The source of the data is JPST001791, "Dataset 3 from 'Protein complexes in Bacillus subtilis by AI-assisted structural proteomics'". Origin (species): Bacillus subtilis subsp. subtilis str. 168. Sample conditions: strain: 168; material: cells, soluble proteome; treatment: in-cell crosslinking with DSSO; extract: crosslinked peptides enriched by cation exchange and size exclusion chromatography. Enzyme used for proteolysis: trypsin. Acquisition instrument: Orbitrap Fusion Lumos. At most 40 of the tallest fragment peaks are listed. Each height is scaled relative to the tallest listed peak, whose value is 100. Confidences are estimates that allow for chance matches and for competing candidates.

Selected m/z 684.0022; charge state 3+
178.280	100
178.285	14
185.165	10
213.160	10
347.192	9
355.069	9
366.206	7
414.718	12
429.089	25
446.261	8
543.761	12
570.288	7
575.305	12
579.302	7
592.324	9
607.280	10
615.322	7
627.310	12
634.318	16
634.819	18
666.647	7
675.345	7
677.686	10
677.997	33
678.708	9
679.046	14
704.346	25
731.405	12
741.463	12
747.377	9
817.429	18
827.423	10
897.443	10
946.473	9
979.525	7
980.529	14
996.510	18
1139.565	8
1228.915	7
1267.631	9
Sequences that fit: {"IVLM(+15.99)ASEEGGTEIEEVAEK": "highly likely"}
Modifications: oxidation on M4
Calculated mass: 2048.9824 Da
Error: +1.2 ppm
Explained intensity: 22%
Bonds covered: 6 of 18
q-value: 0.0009
Protein match: Succinate--CoA ligase [ADP-forming] subunit beta (sucC, P80886)
Protein's organism: Bacillus subtilis
Measured neutral mass: 2048.985 Da
Identified fragments:
677.997: precursor-H2O+++
704.346: y6
817.429: y7
575.305: y5
213.160: b2
185.165: a2
347.192: y3
446.261: y4